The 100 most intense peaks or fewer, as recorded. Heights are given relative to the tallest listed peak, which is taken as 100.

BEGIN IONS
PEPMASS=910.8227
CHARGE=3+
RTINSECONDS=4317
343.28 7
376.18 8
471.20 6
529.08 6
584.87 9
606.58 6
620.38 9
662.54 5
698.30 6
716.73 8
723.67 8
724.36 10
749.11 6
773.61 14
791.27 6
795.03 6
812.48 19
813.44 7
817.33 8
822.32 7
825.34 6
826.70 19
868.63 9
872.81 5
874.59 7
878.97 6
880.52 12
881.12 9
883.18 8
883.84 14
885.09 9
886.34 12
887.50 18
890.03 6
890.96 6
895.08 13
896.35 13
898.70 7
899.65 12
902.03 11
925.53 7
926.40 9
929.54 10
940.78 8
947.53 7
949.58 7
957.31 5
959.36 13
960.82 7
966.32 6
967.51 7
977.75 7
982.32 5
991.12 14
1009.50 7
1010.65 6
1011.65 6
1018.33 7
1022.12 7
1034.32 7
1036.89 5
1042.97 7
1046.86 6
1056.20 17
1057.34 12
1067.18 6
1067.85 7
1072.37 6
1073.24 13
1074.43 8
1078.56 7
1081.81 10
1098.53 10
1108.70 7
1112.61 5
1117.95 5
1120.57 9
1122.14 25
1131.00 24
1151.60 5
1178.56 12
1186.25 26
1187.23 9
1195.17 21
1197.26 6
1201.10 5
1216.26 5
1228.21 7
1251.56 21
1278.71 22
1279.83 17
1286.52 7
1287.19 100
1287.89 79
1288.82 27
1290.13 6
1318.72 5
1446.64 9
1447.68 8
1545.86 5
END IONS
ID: not identified

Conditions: The sample was prepared from Homo sapiens. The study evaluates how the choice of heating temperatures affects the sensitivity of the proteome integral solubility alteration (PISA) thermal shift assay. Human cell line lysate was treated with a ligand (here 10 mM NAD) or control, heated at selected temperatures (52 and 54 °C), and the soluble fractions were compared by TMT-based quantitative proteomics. Lysates reduced (TCEP), alkylated (iodoacetamide), SP3 on-bead Lys-C/trypsin digestion, TMT labelling, pooling, high-pH reversed-phase fractionation into 24 fractions; LC-MS/MS with FAIMS on Orbitrap Fusion. Recorded for this sample: material: cell line lysate. Protease: trypsin. Instrument and fragmentation method: Orbitrap Fusion, CID. The fragment scans are low resolution (about ±0.5 m/z).